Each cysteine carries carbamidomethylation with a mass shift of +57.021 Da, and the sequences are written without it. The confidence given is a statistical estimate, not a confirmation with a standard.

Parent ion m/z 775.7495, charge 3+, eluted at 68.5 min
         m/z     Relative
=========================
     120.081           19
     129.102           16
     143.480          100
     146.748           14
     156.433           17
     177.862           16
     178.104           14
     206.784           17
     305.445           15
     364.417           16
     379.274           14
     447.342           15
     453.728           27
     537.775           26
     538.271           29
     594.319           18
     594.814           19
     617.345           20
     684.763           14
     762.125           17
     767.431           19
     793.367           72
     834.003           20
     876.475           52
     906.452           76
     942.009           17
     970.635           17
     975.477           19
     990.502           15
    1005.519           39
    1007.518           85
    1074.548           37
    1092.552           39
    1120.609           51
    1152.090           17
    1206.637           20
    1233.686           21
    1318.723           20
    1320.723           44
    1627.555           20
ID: GVRDYAMIVSLLMNEVTSAKK (confidence 90%)
Modified residues: none | Elemental formula: C101H173N27O31S2 | Calculated monoisotopic mass: 2324.2232 Da | Intensity explained: 62% | Bonds covered: 8 of 20 | From protein: Chromosome condensation protein dpy-27 (dpy-27, P48996) | Protein positions: 1143-1163 | Taxon: Caenorhabditis elegans | Observed mass: 2324.227 Da | Order not fixed by the main ion series: G1-M7, N14-S18, A19-K21
Fragment ions:
| m/z | ion |
|---|---|
| 1007.52 | y_9 |
| 906.45 | b_8 |
| 793.37 | b_7 |
| 876.48 | y_8 |
| 1120.61 | y_10 |
| 1320.72 | y_12 |
| 1092.55 | b_10 |
| 1005.52 | b_9 |
| 1074.55 | b_10-H2O |
| 538.27 | b_10-NH3²⁺ |
| 453.73 | b_8²⁺ |
| 537.78 | b_10-H2O²⁺ |
| 1233.69 | y_11 |
| 1318.72 | b_12 |
| 617.35 | y_11²⁺ |
| 594.81 | b_11-NH3²⁺ |
| 594.32 | b_11-H2O²⁺ |
| 129.10 | a_2 |
| 990.50 | b_18²⁺ |

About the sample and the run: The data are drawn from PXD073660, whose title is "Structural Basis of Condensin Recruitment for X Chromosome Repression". Material from Caenorhabditis elegans was analysed. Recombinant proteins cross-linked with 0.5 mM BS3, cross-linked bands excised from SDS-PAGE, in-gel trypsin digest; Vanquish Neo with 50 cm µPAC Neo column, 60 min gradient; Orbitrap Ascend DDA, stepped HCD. Conditions of this sample: treatment: BS3 cross-linking; dose: 0.5 mM BS3; extract: in-gel trypsin digest of cross-linked bands. Digestion of the proteins employed trypsin. MS instrument: Orbitrap Ascend.